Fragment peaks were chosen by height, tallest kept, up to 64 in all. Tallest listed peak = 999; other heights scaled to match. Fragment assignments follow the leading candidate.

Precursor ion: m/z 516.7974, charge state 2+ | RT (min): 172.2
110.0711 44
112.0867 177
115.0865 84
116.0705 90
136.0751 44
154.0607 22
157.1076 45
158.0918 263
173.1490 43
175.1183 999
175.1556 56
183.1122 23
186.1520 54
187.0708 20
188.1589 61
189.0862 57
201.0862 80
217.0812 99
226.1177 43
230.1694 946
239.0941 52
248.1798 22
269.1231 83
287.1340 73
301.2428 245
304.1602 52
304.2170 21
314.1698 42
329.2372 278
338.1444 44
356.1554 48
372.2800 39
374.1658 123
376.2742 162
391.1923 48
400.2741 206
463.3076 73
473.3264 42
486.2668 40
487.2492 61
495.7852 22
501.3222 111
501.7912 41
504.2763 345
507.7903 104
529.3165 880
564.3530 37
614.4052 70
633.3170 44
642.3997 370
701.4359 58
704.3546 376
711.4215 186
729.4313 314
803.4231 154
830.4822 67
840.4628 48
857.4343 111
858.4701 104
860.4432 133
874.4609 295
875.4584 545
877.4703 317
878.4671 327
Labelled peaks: 175.1183 is y1; 230.1694 is tag ion; 529.3165 is b3; 704.3546 is y6; 642.3997 is b4; 504.2763 is y4; 729.4313 is b5; 329.2372 is b1; 158.0918 is y1-NH3; 301.2428 is a1; 400.2741 is b2; 711.4215 is b5-H2O; 112.0867 is immonium R-NH3; 374.1658 is y3-NH3; 501.3222 is a3; 507.7903 is p-H2O++; 858.4701 is b6; 217.0812 is SE internal; 201.0862 is AE internal; 287.1340 is y2-NH3; 614.4052 is a4; 830.4822 is a6; 487.2492 is y4-NH3; 701.4359 is a5; 189.0862 is SE-CO internal; 304.1602 is y2; 391.1923 is y3; 840.4628 is b6-H2O; 157.1076 is y1-H2O; 633.3170 is y5; 314.1698 is AEL internal; 486.2668 is y4-H2O; 372.2800 is a2
Suggested sequence: [+229.1629]-VAELSER
Estimated confidence: 99%
Other candidates: nothing close
Modified residues: a TMT 6/10/11-plex tag on the N-terminus | Theoretical neutral mass: 1031.5814 Da | Precursor mass error: -1.1 ppm | Intensity explained: 69% | Cleavages seen: 6 of 6 | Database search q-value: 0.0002 | Order not shown by the fragments: none

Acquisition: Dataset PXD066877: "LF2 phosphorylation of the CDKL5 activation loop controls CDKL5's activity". Sample origin: Chlamydomonas reinhardtii. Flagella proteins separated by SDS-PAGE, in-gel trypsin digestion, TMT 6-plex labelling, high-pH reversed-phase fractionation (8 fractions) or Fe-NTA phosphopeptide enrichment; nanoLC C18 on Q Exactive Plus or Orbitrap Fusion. Sample conditions: method: TMT 6-plex, Q Exactive Plus. Proteins were subjected to digestion with trypsin. Spectra were acquired by HCD fragmentation.